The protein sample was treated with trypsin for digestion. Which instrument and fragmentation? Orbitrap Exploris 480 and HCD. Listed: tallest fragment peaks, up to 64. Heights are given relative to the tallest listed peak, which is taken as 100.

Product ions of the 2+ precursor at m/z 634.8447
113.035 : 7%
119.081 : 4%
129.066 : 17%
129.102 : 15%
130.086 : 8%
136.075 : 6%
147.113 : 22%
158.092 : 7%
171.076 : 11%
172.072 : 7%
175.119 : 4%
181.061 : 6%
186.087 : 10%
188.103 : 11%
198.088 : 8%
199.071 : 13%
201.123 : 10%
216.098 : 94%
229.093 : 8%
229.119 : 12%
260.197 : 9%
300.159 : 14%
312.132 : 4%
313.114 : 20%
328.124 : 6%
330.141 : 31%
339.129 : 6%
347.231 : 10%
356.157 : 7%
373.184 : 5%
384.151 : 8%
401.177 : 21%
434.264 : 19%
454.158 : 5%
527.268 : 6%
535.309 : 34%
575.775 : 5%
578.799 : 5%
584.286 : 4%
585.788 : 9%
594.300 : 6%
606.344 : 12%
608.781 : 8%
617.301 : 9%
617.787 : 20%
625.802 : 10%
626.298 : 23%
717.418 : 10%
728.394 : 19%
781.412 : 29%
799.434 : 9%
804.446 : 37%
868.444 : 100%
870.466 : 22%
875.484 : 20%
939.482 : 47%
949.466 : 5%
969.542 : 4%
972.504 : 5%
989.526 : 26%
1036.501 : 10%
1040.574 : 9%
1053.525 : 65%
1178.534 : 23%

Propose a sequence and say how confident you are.
1. VEAVAAPQQEVK - 0.99

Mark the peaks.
[(147.11, "y1"), (728.39, "y6"), (799.43, "y7"), (870.47, "y8"), (969.54, "y9"), (1040.57, "y10"), (229.12, "b2"), (300.16, "b3"), (129.10, "y1-H2O"), (130.09, "y1-NH3"), (781.41, "y7-H2O"), (201.12, "a2")]
Probable second peptide in the scan: TNNASM(ox)VTSSLK, 2+, precursor 634.81. Ions: b2 216.10, y2 260.20, b3 330.14, y3 347.23, b4 401.18, y4 434.26, y5 535.31, y8 868.44, y9 939.48, y10 1053.53